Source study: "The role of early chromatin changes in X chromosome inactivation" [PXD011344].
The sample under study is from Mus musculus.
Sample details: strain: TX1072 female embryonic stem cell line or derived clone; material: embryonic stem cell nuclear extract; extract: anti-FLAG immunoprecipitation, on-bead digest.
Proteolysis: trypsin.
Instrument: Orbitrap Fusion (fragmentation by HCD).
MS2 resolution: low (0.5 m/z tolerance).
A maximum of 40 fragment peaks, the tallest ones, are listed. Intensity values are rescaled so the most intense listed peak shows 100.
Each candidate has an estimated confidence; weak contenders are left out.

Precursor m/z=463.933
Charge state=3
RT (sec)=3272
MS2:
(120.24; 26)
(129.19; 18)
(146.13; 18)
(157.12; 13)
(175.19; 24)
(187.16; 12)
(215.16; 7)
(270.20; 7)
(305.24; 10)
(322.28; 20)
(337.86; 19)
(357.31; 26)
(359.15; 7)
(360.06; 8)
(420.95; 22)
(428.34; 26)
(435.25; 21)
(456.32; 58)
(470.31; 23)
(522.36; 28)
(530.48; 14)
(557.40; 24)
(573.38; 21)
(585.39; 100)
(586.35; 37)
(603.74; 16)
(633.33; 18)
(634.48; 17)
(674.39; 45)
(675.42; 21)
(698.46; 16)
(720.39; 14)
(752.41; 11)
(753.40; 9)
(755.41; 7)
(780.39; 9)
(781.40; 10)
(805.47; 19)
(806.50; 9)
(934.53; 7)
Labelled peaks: 175.19 is y1, 322.28 is y2, 522.36 is y4, 805.47 is y7, 934.53 is y8, 270.20 is b2, 357.31 is b3, 456.32 is b4, 585.39 is b5, 698.46 is b6, 157.12 is y1-H2O, 305.24 is y2-NH3, 573.38 is y5-H2O, 337.86 is y6-H2O(2+), 129.19 is a1, 428.34 is a4, 557.40 is a5, 120.24 is immonium F, 586.35 is b5+i, 806.50 is y7+i
Matches:
#1 RLSVELTS(-h2o)SLFR, probability 65%
#2 RLSVELT(-h2o)SSLFR, probability 20%
Positional isomers that this scan does not fully resolve.
From protein: Catenin beta-1 (Ctnnb1, Q02248) | Position in protein: 673-684 | Protein's organism: Mus musculus